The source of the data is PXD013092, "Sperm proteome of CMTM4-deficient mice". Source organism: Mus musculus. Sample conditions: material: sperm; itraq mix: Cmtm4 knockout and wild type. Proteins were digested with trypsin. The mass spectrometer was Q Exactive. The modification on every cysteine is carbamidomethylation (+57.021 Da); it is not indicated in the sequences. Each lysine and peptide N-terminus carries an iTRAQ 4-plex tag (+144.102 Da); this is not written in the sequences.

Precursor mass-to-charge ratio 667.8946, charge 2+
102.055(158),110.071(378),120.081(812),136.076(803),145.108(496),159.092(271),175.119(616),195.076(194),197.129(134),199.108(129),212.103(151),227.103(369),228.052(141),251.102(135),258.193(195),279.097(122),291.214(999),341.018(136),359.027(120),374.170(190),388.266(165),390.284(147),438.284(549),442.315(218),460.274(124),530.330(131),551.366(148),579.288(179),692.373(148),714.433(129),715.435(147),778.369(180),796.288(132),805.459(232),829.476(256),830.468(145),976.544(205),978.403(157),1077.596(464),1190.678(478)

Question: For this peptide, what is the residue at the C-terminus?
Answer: Arginine, R.

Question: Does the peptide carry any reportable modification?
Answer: No, there is none to report.

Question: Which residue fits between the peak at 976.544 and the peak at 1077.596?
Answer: It works out to 101.052, which fits threonine (T) (residue mass 101.048).

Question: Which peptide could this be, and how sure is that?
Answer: {"LTFGLEIIER": "98%"}

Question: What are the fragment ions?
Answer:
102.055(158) E immonium,110.071(378) ?,120.081(812) F immonium,136.076(803) ?,145.108(496) cleaved tag,159.092(271) ?,175.119(616) y1,195.076(194) ?,197.129(134) ?,199.108(129) ?,212.103(151) ?,227.103(369) ?,228.052(141) ?,251.102(135) ?,258.193(195) b1,279.097(122) ?,291.214(999) ?,341.018(136) ?,359.027(120) ?,374.170(190) ?,388.266(165) ?,390.284(147) ?,438.284(549) ?,442.315(218) ?,460.274(124) ?,530.330(131) y4,551.366(148) ?,579.288(179) ?,692.373(148) ?,714.433(129) ?,715.435(147) ?,778.369(180) ?,796.288(132) ?,805.459(232) b6,829.476(256) y7,830.468(145) ?,976.544(205) y8,978.403(157) ?,1077.596(464) y9,1190.678(478) ?

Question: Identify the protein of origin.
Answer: 1700080O16Rik protein (Magea14, Q9D9G4), residues 128 to 137.